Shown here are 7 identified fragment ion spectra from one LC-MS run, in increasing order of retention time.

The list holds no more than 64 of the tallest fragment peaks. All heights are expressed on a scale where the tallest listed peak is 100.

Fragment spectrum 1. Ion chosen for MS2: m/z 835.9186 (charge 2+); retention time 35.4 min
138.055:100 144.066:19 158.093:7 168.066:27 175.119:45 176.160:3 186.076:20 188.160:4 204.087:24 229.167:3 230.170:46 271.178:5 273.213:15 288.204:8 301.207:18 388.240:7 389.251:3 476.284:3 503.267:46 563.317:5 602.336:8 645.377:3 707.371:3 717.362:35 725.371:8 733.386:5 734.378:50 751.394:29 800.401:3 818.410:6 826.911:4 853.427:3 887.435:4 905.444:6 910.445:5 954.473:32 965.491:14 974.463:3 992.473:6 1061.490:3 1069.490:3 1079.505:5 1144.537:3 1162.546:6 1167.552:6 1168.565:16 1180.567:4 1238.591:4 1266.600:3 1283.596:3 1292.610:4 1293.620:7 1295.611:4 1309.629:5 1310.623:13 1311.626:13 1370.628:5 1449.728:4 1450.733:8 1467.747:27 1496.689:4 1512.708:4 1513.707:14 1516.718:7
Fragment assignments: {"y1": 175.119, "y2": 288.204, "y3": 389.251, "y4": 476.284, "y5": 563.317, "y7": 751.394, "y9": 965.491, "y11": 1167.552, "b1": 301.207, "b2": 388.240, "b3": 503.267, "b4": 602.336, "b5": 717.362, "b6": 818.410, "b7": 905.444, "b8": 992.473, "b9": 1079.505, "y1-NH3": 158.093, "y2-NH3": 271.178, "y7-H2O": 733.386, "b6-H2O": 800.401, "b7-H2O": 887.435, "b8-H2O": 974.463, "b9-H2O": 1061.490, "b10-H2O": 1162.546, "a1": 273.213, "HexNAc fragment oxonium": 138.055, "HexNAc fragment oxonium": 144.066, "HexNAc-2H2O oxonium": 168.066, "HexNAc-H2O oxonium": 186.076, "HexNAc oxonium": 204.087, "Y0": 1467.747, "tag ion": 230.170}
Putative IDs:
- (+229.16)-ASDVDTSSSTLR plus O-linked sugar of composition HexNAc1 (+203.079 Da), site not determined (90%)

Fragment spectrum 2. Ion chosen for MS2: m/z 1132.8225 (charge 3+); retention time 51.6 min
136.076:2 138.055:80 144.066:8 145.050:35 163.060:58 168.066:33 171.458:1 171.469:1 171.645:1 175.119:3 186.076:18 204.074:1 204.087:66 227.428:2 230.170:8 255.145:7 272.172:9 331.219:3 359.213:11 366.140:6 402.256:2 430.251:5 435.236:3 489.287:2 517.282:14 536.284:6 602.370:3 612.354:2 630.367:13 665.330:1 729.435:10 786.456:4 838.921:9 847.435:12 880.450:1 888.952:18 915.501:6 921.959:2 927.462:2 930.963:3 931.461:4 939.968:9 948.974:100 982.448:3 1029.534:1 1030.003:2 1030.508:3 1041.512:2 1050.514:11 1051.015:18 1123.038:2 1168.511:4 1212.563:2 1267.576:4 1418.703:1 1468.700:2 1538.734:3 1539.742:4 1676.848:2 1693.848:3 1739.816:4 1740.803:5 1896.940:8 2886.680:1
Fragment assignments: {"y1": 175.119, "y2": 272.172, "y3": 435.236, "y4": 536.284, "y5": 665.330, "b1": 359.213, "b2": 430.251, "b3": 517.282, "b4": 630.367, "b5": 729.435, "b6": 786.456, "b7": 915.501, "b8": 1029.534, "y2-NH3": 255.145, "b4-H2O": 612.354, "a1": 331.219, "a2": 402.256, "a3": 489.287, "a4": 602.370, "HexNAc fragment oxonium": 138.055, "HexNAc fragment oxonium": 144.066, "HexNAc-2H2O oxonium": 168.066, "HexNAc-H2O oxonium": 186.076, "HexNAc oxonium": 204.087, "HexHexNAc oxonium": 366.140, "Y0++": 847.435, "Y1++": 948.974, "Y2++": 1050.514, "Y4++": 1212.563, "Y0": 1693.848, "Y1": 1896.940, "imm. Y": 136.076, "tag ion": 230.170, "Y2++ M+1": 1051.015}
Putative IDs:
- (+229.16)-EASIVGEN(+1702.58)ETYPR (90%)

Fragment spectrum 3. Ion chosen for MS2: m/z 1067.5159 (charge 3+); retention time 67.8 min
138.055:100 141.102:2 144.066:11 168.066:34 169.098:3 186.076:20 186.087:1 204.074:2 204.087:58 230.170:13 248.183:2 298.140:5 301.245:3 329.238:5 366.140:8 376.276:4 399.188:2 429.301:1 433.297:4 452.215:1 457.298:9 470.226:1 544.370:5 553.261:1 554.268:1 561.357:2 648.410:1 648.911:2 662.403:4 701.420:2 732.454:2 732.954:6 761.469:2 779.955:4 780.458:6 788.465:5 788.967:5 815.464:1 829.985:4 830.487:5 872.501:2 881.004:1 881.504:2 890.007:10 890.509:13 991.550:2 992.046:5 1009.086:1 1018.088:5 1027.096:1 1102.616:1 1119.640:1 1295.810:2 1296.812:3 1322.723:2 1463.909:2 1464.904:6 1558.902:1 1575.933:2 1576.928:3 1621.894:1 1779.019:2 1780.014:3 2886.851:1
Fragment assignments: {"y1": 376.276, "y2": 433.297, "y3": 561.357, "y4": 662.403, "y5": 761.469, "y8": 1119.640, "b1": 329.238, "b2": 457.298, "b4": 701.420, "b5": 815.464, "y8-NH3": 1102.616, "a1": 301.245, "a2": 429.301, "HexNAc fragment oxonium": 138.055, "HexNAc fragment oxonium": 144.066, "HexNAc-2H2O oxonium": 168.066, "HexNAc-H2O oxonium": 186.076, "HexNAc oxonium": 204.087, "HexHexNAc oxonium": 366.140, "Y0++": 788.465, "Y1++": 890.007, "Y2++": 991.550, "Y0": 1575.933, "Y1": 1779.019, "int QG": 186.087, "tag ion": 230.170, "Y0++ M+1": 788.967, "Y1++ M+1": 890.509, "Y2++ M+1": 992.046, "Y0 M+1": 1576.928, "Y1 M+1": 1780.014}
Putative IDs:
- (+229.16)-VQPFN(+1622.58)VTQGK(+229.16) selected as M+2 (90%)

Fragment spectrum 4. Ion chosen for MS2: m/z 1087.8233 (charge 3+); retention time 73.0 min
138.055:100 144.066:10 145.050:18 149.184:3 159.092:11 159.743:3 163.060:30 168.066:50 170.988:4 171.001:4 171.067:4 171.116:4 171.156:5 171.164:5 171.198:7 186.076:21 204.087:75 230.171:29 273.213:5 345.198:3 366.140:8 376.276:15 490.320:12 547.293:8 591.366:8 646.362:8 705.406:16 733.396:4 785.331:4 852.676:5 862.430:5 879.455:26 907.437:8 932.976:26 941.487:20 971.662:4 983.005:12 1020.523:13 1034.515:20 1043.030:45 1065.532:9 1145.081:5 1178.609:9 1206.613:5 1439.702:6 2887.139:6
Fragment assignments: {"y1": 376.276, "y2": 490.320, "y3": 591.366, "y4": 705.406, "y5": 879.455, "y6": 1065.532, "y7": 1178.609, "y9": 1439.702, "y5-NH3": 862.430, "HexNAc fragment oxonium": 138.055, "HexNAc fragment oxonium": 144.066, "HexNAc-2H2O oxonium": 168.066, "HexNAc-H2O oxonium": 186.076, "HexNAc oxonium": 204.087, "HexHexNAc oxonium": 366.140, "Y0++": 941.487, "Y1++": 1043.030, "imm. W": 159.092, "tag ion": 230.171}
Putative IDs:
- [+229.1629]-N[+1378.4757]VSC[+71.0371]LWC[+71.0371]NTNK[+229.1629] selected as M+1 (90%)

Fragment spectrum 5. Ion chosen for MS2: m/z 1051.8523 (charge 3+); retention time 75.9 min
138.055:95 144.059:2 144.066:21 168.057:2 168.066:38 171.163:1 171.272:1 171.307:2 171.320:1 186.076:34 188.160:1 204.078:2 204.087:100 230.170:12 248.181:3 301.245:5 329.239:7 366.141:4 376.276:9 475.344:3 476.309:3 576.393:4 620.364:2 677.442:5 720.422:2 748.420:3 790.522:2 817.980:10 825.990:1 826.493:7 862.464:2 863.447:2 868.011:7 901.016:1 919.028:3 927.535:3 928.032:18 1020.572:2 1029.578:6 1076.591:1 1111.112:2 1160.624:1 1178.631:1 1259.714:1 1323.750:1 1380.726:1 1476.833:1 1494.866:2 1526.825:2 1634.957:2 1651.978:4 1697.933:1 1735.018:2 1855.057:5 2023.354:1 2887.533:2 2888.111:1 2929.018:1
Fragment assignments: {"y1": 376.276, "y2": 475.344, "y3": 576.393, "y4": 677.442, "y5": 790.522, "y10": 1323.750, "b1": 329.239, "b2": 476.309, "b4": 620.364, "b5": 748.420, "b6": 862.464, "b8": 1076.591, "b9-NH3": 1160.624, "a1": 301.245, "a5": 720.422, "HexNAc fragment oxonium": 138.055, "HexNAc fragment oxonium": 144.066, "HexNAc-2H2O oxonium": 168.066, "HexNAc-H2O oxonium": 186.076, "HexNAc oxonium": 204.087, "HexHexNAc oxonium": 366.141, "Y0++": 826.493, "Y1++": 928.032, "Y2++": 1029.578, "Y0": 1651.978, "Y1": 1855.057, "tag ion": 230.170}
Putative IDs:
- (+229.16)-VFGSQN(+1501.56)LTTVK(+229.16) (90%)

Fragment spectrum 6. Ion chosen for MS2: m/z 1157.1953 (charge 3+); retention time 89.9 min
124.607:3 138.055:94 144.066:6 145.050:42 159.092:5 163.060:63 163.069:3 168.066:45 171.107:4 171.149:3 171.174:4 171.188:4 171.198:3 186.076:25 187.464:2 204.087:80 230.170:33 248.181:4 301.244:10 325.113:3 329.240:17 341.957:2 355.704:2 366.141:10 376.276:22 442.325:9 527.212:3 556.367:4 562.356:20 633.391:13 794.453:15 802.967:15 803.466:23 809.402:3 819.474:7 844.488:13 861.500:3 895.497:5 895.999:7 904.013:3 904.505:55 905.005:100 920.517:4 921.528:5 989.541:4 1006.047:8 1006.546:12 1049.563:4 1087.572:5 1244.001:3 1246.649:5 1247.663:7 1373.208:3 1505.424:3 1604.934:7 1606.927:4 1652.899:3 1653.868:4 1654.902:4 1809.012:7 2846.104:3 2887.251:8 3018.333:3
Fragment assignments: {"y1": 376.276, "y2": 562.356, "y3": 633.391, "y4": 819.474, "y5": 920.517, "y6": 1049.563, "b1": 329.240, "b2": 442.325, "b3": 556.367, "a1": 301.244, "HexNAc fragment oxonium": 138.055, "HexNAc fragment oxonium": 144.066, "HexNAc-2H2O oxonium": 168.066, "HexNAc-H2O oxonium": 186.076, "HexNAc oxonium": 204.087, "HexHexNAc oxonium": 366.141, "Y0++": 802.967, "Y1++": 904.505, "Y2++": 1006.047, "Y0": 1604.934, "imm. W": 159.092, "tag ion": 230.170, "Y0++ M+1": 803.466, "Y1++ M+1": 905.005, "Y2++ M+1": 1006.546}
Putative IDs:
- (+229.16)-VIN(+1864.63)ETWAWK(+229.16) (90%)

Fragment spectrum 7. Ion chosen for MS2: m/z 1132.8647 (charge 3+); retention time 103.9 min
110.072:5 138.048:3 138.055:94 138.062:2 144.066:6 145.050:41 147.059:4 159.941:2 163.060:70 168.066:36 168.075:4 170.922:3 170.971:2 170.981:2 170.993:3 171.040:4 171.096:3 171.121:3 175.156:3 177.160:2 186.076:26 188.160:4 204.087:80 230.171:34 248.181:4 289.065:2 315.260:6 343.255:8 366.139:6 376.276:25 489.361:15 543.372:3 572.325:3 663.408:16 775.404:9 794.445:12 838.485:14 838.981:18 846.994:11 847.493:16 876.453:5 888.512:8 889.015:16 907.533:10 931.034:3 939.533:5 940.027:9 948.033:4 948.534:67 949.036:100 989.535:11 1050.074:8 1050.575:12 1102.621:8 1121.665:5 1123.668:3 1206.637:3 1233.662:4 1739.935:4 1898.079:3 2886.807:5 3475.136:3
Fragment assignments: {"y1": 376.276, "y2": 489.361, "y3": 663.408, "y4": 794.445, "y5": 907.533, "y7": 1121.665, "b1": 343.255, "b3": 572.325, "a1": 315.260, "HexNAc fragment oxonium": 138.055, "HexNAc fragment oxonium": 144.066, "HexNAc-2H2O oxonium": 168.066, "HexNAc-H2O oxonium": 186.076, "HexNAc oxonium": 204.087, "HexHexNAc oxonium": 366.139, "Y0++": 846.994, "Y1++": 948.534, "Y2++": 1050.074, "tag ion": 230.171, "Y0++ M+1": 847.493, "Y1++ M+1": 949.036, "Y2++ M+1": 1050.575}
Putative IDs:
- [+229.1629]-LN[+1702.5813]DTLLMC[+71.0371]LK[+229.1629] selected as M+1 (90%)

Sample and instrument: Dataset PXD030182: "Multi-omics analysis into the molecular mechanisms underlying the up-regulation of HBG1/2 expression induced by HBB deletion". The sample under study is from Homo sapiens. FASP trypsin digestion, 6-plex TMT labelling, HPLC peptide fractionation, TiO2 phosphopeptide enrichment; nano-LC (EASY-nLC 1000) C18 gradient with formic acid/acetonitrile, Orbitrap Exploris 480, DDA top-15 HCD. Sample conditions: strain: HUDEP2; material: cells; mixed conditions: wild type and HBB knockout. Digestion protease: trypsin. MS2 fragmentation method: HCD.